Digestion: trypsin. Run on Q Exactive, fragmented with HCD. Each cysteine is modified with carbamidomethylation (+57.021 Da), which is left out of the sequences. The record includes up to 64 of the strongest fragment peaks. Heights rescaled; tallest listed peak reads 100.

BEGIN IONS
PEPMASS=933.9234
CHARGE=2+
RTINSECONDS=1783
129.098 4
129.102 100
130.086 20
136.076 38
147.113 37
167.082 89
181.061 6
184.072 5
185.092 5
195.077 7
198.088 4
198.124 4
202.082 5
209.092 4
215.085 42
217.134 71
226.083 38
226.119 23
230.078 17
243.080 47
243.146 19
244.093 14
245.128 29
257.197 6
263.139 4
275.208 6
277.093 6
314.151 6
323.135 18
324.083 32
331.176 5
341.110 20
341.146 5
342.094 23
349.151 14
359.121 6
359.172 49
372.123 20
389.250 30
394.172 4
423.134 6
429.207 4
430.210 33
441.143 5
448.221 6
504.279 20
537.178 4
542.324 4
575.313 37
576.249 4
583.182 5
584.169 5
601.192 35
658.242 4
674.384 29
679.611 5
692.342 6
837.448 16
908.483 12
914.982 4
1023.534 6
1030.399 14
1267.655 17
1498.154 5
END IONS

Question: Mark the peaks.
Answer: y1-H2O (129.102), int PFN (359.172), b2 (243.080), a2 (215.085), imm(Y) (136.076), y5 (575.313), y1 (147.113), b5 (601.192), int PFNA (430.210), y3 (389.250), y6 (674.384), y1-NH3 (130.086), int END-H2O (341.110), b3 (372.123), y4 (504.279), y7 (837.448), int NAY (349.151), b9 (1030.399), y8 (908.483), y2 (275.208), int PFNAYV (692.342), y2-H2O (257.197), int END (359.121), int NAYV (448.221), b5-H2O (583.182), b5-NH3 (584.169), int ADNK (429.207)

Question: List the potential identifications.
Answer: [Gln->pyro-Glu]-QMENDPFNAYVADNKK
Probability: 0.99
Runners-up: none close

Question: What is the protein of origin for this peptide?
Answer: 30S ribosomal protein S1 (rpsA, A0A191W300), residues 435 to 450.

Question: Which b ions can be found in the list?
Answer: b2, b3, b5 and b9.

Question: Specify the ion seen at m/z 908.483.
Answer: The signal at m/z 908.483 corresponds to y8, namely the last 8 residues (AYVADNKK), charge 1+.

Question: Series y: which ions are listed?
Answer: y1, y2, y3, y4, y5, y6, y7 and y8.